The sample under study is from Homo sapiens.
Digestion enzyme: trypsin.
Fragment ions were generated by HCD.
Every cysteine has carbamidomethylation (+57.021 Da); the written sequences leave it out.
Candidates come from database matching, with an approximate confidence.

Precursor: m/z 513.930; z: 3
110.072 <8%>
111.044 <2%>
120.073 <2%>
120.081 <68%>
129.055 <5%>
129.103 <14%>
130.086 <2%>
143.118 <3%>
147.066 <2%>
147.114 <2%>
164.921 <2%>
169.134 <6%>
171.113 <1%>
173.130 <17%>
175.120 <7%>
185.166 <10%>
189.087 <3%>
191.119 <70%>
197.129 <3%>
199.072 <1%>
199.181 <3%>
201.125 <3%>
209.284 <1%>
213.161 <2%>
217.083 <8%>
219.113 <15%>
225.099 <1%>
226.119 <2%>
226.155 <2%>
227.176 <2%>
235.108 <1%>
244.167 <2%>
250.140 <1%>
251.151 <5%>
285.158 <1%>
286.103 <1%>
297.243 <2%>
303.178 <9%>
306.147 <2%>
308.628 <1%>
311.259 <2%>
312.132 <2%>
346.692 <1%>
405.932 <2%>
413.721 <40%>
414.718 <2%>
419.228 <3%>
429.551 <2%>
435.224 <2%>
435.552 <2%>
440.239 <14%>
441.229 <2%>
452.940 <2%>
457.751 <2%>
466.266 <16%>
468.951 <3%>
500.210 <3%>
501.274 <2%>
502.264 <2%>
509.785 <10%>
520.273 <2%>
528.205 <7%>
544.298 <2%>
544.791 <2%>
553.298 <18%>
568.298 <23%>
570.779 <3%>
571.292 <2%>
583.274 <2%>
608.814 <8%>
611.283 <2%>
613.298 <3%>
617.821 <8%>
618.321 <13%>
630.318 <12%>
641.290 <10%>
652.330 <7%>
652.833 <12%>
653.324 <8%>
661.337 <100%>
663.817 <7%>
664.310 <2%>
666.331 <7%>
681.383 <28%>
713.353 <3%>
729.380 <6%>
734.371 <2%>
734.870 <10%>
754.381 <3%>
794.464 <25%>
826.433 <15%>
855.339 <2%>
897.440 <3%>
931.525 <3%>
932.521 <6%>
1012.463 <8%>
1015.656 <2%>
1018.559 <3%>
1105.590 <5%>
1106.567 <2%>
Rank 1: AFSQ(+0.98)SSHLIQHQR, 99%
Mods: deamidation on Q4; Formula: C66H102N22O21; Explained intensity: 62%; From protein: Zinc finger protein 3 (ZNF3, P17036); Position in protein: 236-248; Protein's organism: Homo sapiens; Observed mass: 1538.768 Da
Peak assignments: 110.072 imm. H; 120.081 imm. F; 175.120 y1; 189.087 SQ(+0.98)-CO internal; 191.119 a2; 199.072 SQ(+0.98)-H2O internal; 199.181 LI-CO internal; 217.083 SQ(+0.98) internal; 219.113 b2; 225.099 SH internal; 227.176 LI internal; 235.108 FS internal; 251.151 HL internal; 303.178 y2; 306.147 b3; 312.132 SSH internal; 440.239 y3; 441.229 y11³⁺; 457.751 y7-NH3²⁺; 466.266 y7²⁺; 501.274 y8-NH3²⁺; 509.785 y8²⁺; 544.298 y9-H2O²⁺; 544.791 y9-NH3²⁺; 553.298 y9²⁺; 568.298 y4; 608.814 y10-H2O²⁺; 617.821 y10²⁺; 652.330 y11-H2O²⁺; 661.337 y11²⁺; 681.383 y5; 734.870 y12²⁺; 794.464 y6; 931.525 y7; 1018.559 y8; 1105.590 y9